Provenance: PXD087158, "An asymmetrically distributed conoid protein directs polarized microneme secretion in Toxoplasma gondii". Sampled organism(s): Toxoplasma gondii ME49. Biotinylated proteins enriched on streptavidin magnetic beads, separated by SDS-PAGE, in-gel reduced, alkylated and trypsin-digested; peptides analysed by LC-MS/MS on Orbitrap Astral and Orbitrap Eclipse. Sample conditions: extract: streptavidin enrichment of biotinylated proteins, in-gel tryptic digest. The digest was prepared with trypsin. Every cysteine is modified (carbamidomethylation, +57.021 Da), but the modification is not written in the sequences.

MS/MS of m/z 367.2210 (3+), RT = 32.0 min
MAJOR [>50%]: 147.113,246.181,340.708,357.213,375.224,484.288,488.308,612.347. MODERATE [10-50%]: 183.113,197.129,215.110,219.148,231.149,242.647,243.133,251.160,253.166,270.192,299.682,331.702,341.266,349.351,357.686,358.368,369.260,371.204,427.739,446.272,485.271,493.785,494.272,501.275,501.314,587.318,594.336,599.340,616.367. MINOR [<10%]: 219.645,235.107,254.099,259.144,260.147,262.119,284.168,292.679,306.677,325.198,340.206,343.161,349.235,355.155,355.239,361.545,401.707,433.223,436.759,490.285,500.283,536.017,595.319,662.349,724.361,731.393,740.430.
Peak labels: y1+ (147.113) | b4++ (242.647) | internal IE (243.133) | y2+ (246.181) | b2-NH3+ (253.166) | b2+ (270.192) | y5-H2O++ (299.682) | b5++ (306.677) | a3+ (341.266) | internal VDQ (343.161) | y3-H2O+ (357.213) | y6-NH3++ (357.686) | precursor-NH3+++ (361.545) | b3+ (369.260) | internal RVD (371.204) | y3+ (375.224) | b7++ (427.739) | b4+ (484.288) | y8-NH3++ (485.271) | y4+ (488.308) | y8++ (493.785) | b5-H2O+ (594.336) | b5-NH3+ (595.319) | y5-NH3+ (599.340) | b5+ (612.347) | y5+ (616.367) | y6+ (731.393)
Candidate: LRVDQIEVK (confident)
Mods: none; Molecular formula: C48H86N14O15; Theoretical neutral mass: 1098.6397 Da; Bonds covered: 8 of 8; From protein: Acetyl-CoA carboxylase ACC1 (ACC1, S8FE00); Position in protein: 1653-1661; Protein's organism: Toxoplasma gondii; Precursor neutral mass: 1098.641 Da; Residues the ladder does not order: none